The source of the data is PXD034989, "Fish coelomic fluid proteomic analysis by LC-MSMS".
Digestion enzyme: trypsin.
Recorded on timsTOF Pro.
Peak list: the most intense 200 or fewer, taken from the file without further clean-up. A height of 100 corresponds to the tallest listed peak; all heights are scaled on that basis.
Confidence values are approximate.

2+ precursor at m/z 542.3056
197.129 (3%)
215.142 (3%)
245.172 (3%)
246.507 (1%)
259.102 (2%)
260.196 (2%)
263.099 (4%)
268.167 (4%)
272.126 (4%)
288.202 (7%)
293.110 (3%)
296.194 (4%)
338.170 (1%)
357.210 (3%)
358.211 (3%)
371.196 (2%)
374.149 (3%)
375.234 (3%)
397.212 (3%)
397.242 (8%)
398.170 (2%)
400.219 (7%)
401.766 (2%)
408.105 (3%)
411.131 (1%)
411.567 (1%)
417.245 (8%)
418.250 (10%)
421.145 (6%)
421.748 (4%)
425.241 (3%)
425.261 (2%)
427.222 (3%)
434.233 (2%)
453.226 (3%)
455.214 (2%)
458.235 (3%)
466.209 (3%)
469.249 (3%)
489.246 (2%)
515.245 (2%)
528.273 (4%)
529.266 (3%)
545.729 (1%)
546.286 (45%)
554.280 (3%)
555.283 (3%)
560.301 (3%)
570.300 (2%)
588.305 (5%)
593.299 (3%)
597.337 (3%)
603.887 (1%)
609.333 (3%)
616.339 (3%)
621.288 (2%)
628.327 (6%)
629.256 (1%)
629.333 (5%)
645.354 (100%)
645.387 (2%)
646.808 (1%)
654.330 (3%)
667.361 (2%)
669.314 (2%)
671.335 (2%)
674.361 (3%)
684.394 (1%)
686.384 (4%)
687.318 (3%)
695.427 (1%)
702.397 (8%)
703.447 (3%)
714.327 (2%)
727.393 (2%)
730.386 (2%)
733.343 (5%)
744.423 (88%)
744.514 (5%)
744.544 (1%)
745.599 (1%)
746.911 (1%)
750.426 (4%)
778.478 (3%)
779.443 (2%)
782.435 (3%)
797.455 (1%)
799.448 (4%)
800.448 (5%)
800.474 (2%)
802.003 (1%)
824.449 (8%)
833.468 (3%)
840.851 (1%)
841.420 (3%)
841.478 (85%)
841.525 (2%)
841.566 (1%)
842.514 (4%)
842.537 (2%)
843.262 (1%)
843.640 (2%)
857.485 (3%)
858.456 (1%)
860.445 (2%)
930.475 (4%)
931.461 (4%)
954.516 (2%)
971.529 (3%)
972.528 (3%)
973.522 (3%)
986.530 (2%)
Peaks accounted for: 288.20 [y2 +LR]; 417.25 [y3 +E]; 546.29 [y4 +E]; 645.35 [y5 +V]; 744.42 [y6 +V]; 841.48 [y7 +P]; 667.36 [b6]; 400.22 [y3-NH3]; 528.27 [y4-H2O]; 628.33 [y5-NH3]; 727.39 [y6-NH3]; 824.45 [y7-NH3]; 197.13 [PV internal]; 296.19 [PVV internal]; 425.24 [EPVV internal]; 554.28 [PVVEE internal]; 629.33 [y5-NH3 M+1]
First choice: LEPVVEELR
Probability: 99%
Molecular formula: C48H82N12O16
Calculated mass: 1082.5972 Da
Mass error: -0.5 ppm
Intensity explained: 59%
Cleavages seen: 6 of 8
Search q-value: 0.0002
Neutral mass: 1082.597 Da